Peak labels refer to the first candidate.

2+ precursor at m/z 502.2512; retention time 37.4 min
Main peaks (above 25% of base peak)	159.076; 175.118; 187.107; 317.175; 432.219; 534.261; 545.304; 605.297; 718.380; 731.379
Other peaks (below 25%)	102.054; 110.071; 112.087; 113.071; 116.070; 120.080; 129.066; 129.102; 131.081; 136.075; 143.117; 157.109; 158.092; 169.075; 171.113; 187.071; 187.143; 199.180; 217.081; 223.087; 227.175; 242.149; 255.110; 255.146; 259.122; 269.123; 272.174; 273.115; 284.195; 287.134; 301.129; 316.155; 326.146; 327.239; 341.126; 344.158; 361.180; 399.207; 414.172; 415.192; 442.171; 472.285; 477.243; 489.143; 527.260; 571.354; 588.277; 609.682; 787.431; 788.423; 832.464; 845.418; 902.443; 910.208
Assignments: {"175.12": "y1 +R", "361.18": "y3 +GE", "432.22": "y4 +A", "545.30": "y5 +I", "731.38": "y6 +W", "845.42": "y7 +N", "902.44": "y8 +G", "159.08": "b2 +TG", "273.12": "b3 +N", "157.11": "y1-H2O", "158.09": "y1-NH3", "287.13": "y2-NH3", "344.16": "y3-NH3", "415.19": "y4-NH3", "255.11": "b3-H2O", "442.17": "b4-NH3", "131.08": "a2", "129.07": "internal AG", "187.07": "internal GE", "242.15": "internal IAG", "301.13": "internal NW", "102.05": "Imm-E", "112.09": "Imm-R-NH3"}
Possible peptides: {"TGNWIAGER": "99%"}
PTMs: none; Formula: C43H66N14O14; Calculated monoisotopic mass: 1002.4883 Da; Mass error: -0.4 ppm; Share of listed intensity explained: 50%; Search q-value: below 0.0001; Protein: Flavodoxin-like domain-containing protein (HMPREF9195_00588, A0AA87THD1); Measured neutral mass: 1002.488 Da
Probably mixed in: GIILAGGSGTR, 2+, precursor 501.29. Ions: b2 171.11, b3 284.20, y6 534.26, y7 605.30, y8 718.38

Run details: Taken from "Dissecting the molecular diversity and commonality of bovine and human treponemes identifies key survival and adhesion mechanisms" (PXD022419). Protein cleavage by trypsin. Tandem mass spectra were obtained on Q Exactive.